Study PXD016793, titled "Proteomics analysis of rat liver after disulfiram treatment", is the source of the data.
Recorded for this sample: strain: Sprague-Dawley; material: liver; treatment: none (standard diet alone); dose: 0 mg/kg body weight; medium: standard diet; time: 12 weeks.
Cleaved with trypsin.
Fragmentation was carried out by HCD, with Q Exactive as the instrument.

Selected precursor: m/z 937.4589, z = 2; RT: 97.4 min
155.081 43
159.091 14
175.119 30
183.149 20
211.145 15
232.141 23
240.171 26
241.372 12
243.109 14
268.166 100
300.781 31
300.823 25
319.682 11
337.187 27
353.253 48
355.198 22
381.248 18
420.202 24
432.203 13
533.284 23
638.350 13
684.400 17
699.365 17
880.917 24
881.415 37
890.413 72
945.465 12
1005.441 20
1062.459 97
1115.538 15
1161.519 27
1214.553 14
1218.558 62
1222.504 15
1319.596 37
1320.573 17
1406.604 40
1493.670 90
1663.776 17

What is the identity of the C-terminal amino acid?
R, that is, arginine.

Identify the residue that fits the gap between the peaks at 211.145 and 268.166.
The residue mass of glycine (G) is 57.021, which matches the gap of 57.021.

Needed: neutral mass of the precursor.
Take the m/z, subtract 1.00728, multiply what remains by 2, and you get 1872.903 Da.

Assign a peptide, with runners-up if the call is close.
- IPGISSTGVGDGGNELGMGR: 99%

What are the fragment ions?
y1 +R 175.119 | y2 +G 232.141 | y4 +GM 420.202 | y5 +L 533.284 | y9 890.413 | y10 +D 1005.441 | y11 +G 1062.459 | y12 +V 1161.519 | y13 +G 1218.558 | y14 +T 1319.596 | y16 +SS 1493.670 | y18 +GI 1663.776 | y19^2+ +P 880.917 | b2 +IP 211.145 | b3 +G 268.166 | b4 +I 381.248 | b7-H2O 638.350 | a2 183.149 | a3 240.171 | a4 353.253 | internal-PG 155.081 | internal-PGIS 355.198 | y19^2+ isotope 881.415